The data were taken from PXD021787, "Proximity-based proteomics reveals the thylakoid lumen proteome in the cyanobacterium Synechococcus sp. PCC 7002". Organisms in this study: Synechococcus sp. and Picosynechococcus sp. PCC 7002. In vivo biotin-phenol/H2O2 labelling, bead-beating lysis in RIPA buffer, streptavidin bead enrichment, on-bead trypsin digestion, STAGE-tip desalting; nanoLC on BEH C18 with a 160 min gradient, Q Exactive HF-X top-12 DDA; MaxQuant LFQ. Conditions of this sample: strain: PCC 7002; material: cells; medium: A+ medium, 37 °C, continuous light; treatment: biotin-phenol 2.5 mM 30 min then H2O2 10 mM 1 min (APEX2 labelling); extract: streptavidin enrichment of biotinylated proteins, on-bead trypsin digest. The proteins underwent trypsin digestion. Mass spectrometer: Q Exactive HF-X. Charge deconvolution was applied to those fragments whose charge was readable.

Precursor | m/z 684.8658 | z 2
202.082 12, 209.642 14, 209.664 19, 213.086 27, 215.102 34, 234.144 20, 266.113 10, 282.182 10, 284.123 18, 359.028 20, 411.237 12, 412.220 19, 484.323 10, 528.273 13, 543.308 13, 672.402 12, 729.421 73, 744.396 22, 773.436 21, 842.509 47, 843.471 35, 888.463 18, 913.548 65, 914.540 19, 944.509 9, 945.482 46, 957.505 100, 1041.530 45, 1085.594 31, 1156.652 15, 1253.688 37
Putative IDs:
1. DPAKNVNNLLDR (99%)
Chemical formula: C57H97N19O20
Calculated monoisotopic mass: 1367.7157 Da
Matched intensity: 40%
Backbone bonds with an ion: 6 of 11
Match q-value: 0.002
Protein match: Photosystem I P700 chlorophyll a apoprotein A1 (psaA, P17154)
Protein positions: 405-416
Observed mass: 1367.717 Da
Order taken from the database: N7-R12
Assignments:
213.086	b2
266.113	b3-H2O
284.123	b3
411.237	int(PAKN)
412.220	b4
543.308	y9^2
744.396	y6
843.471	y7
957.505	y8
1085.594	y9
1156.652	y10
1253.688	y11